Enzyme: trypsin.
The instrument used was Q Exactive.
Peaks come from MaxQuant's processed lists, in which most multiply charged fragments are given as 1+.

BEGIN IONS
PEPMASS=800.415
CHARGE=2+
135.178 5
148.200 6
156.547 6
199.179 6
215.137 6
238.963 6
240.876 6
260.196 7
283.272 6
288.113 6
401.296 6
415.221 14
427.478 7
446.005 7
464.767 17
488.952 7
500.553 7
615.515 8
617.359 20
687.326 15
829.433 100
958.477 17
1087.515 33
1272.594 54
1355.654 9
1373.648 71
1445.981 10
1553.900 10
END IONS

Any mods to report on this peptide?
No, none to report.

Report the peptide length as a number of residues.
15 residues long.

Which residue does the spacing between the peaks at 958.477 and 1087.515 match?
Measured gap 129.038 versus residue mass 129.043: a match to glutamate (E).

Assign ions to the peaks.
y2 (260.196), y6 (617.359), y8 (829.433), y8^2 (415.221), y9 (958.477), y10 (1087.515), y12 (1272.594), y13 (1373.648), y13^2 (687.326), y13-H2O (1355.654), a2 (199.179), IT internal (215.137)

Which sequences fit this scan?
IITGQEEPDSGNVIK 0.99

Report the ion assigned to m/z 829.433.
m/z 829.433 is labelled y8, which refers to the last 8 residues (PDSGNVIK), charge 1+.

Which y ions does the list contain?
y2, y6, y8, y9, y10, y12 and y13.

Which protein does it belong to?
ABC transporter F family member 5 (ABCF5, Q9LV93), residues 142 to 156 (other genes whose proteins hold it: 1).